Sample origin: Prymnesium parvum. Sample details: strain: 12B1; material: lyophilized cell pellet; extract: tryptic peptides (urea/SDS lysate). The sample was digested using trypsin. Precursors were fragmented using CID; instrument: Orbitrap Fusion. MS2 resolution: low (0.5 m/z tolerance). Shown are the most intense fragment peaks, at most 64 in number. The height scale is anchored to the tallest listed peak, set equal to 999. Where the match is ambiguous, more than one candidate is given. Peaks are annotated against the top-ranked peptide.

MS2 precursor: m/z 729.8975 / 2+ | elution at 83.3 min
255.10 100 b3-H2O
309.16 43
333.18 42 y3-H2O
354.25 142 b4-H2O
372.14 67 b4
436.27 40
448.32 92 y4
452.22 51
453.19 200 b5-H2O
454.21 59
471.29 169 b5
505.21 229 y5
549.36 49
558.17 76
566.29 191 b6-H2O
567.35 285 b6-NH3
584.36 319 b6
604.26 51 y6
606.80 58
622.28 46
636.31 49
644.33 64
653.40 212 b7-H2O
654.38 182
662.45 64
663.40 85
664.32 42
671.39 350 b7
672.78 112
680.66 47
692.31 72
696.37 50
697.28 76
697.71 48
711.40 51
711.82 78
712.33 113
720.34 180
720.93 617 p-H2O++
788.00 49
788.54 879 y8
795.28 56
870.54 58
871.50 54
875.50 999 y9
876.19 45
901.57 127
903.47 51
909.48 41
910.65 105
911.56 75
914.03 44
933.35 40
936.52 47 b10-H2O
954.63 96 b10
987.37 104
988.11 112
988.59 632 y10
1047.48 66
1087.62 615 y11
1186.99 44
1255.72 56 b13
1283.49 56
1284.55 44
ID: GNTVVLSPSVGPFGK [0.99]
Mods: none | Elemental formula: C66H107N17O20 | Explained intensity: 69% | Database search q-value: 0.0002